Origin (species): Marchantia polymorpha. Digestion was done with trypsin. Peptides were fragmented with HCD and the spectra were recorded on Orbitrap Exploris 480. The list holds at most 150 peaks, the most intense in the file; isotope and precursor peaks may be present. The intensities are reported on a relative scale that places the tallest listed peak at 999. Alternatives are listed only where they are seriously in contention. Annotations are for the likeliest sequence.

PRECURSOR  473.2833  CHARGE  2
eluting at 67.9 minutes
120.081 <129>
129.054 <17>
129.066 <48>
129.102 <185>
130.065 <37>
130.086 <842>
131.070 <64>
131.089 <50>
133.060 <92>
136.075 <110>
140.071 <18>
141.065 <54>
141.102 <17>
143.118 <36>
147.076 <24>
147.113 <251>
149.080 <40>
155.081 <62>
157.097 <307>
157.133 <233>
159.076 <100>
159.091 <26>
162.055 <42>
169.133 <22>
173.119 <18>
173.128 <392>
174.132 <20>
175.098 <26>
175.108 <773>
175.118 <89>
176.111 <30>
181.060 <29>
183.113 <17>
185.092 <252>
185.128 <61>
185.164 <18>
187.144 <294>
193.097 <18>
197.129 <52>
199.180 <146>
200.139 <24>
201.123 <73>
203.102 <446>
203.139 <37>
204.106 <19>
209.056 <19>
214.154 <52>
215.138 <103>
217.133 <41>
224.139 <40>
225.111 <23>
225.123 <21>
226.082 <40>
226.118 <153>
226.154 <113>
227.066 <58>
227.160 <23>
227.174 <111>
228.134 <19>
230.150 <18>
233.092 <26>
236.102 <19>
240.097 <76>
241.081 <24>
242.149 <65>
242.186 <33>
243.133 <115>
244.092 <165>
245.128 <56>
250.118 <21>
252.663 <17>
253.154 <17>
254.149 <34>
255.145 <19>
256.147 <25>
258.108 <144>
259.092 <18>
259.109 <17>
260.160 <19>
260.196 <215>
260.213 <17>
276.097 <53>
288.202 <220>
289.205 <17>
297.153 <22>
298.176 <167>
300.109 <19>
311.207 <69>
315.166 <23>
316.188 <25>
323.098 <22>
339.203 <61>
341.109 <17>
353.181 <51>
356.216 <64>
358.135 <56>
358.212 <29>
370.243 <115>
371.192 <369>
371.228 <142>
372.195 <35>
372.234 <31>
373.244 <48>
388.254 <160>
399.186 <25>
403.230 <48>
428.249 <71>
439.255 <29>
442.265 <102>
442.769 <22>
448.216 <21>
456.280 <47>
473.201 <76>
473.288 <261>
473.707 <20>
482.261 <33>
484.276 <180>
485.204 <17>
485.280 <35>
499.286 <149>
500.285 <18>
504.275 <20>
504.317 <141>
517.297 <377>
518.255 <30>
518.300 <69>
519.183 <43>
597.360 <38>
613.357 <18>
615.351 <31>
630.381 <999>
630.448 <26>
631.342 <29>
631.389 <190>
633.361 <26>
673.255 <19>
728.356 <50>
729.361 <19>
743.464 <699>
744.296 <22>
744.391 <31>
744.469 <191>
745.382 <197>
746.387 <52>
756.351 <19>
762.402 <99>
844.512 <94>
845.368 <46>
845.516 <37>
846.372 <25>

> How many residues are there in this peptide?
Number of residues: 8.

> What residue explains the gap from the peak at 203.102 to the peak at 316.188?
Taking the difference yields 113.086, in agreement with leucine or isoleucine (L/I), residue mass 113.084.

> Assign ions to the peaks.
129.10: y1-H2O, 130.09: y1-NH3, 131.09: y1-NH3 iso1, 147.11: y1, 175.11: a2, 176.11: a2 iso1, 185.09: b2-H2O, 187.14: internal TI-CO, 197.13: internal TI-H2O, 199.18: internal IL-CO, 203.10: b2, 204.11: b2 iso1, 214.15: internal QL-CO, 215.14: internal TI, 225.12: internal LE-H2O, 227.17: internal IL, 240.10: internal EQ-H2O, 242.15: internal QL, 242.19: y2-H2O, 243.13: internal LE, 258.11: internal EQ, 259.11: internal EQ iso1, 260.20: y2, 298.18: b3-H2O, 316.19: b3, 353.18: internal LEQ-H2O, 356.22: internal ILE, 370.24: y3-H2O, 371.19: internal LEQ, 371.23: y3-NH3, 372.20: internal LEQ iso1, 372.23: y3-NH3 iso1, 388.25: y3, 484.28: internal ILEQ, 485.28: internal ILEQ iso1, 499.29: y4-H2O, 500.29: y4-H2O iso1, 517.30: y4, 518.30: y4 iso1, 613.36: y5-NH3, 630.38: y5, 631.39: y5 iso1, 743.46: y6, 744.47: y6 iso1, 844.51: y7, 845.52: y7 iso1

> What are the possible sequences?
* TTILEQLK, 99%

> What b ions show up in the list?
b2 and b3.

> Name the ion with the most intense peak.
The identity of the m/z 630.381 peak is y5: the last 5 residues (LEQLK), charge 1+.

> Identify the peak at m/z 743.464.
The signal at m/z 743.464 corresponds to y6, namely the last 6 residues (ILEQLK), charge 1+.

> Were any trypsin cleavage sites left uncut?
None.